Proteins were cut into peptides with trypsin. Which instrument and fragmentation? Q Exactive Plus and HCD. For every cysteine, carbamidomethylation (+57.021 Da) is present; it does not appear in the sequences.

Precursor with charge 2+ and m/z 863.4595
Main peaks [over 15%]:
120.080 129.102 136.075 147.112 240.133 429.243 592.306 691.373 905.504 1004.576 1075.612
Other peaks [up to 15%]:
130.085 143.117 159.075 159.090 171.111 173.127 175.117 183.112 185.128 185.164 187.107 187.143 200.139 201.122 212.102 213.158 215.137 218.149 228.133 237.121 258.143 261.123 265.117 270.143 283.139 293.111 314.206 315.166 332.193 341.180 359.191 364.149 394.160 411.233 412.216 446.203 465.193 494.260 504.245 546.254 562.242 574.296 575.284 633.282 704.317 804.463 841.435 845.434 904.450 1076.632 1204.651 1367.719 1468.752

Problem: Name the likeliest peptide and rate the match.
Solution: ASVTYEAVTLVYPNAK, confident, 99%

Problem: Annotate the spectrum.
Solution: [(429.243, "y4"), (592.306, "y5"), (905.504, "y8"), (136.075, "imm(Y)"), (129.102, "y1-H2O"), (691.373, "y6"), (147.112, "y1"), (240.133, "b3-H2O"), (1075.612, "y10"), (1004.576, "y9"), (201.122, "y2-NH3"), (341.180, "b4-H2O"), (1204.651, "y11"), (804.463, "y7"), (265.117, "internal TY"), (237.121, "internal TY-CO"), (130.085, "y1-NH3"), (283.139, "internal PNA"), (215.137, "internal TL"), (359.191, "b4"), (1367.719, "y12"), (159.075, "b2"), (212.102, "internal PN"), (218.149, "y2"), (364.149, "internal YEA"), (633.282, "b6-H2O"), (465.193, "internal TYEA"), (412.216, "y4-NH3"), (258.143, "b3"), (293.111, "internal YE"), (394.160, "internal TYE"), (704.317, "b7-H2O"), (332.193, "y3"), (315.166, "y3-NH3"), (171.111, "internal AV"), (187.143, "internal TL-CO"), (185.164, "internal LV-CO"), (504.245, "b5-H2O"), (1468.752, "y13"), (187.107, "internal SV"), (575.284, "y5-NH3"), (143.117, "internal AV-CO"), (200.139, "y2-H2O"), (261.123, "internal YP"), (314.206, "internal VTL"), (446.203, "internal YPNA"), (213.158, "internal LV"), (411.233, "y4-H2O")]

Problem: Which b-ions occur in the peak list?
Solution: b2, b3 and b4.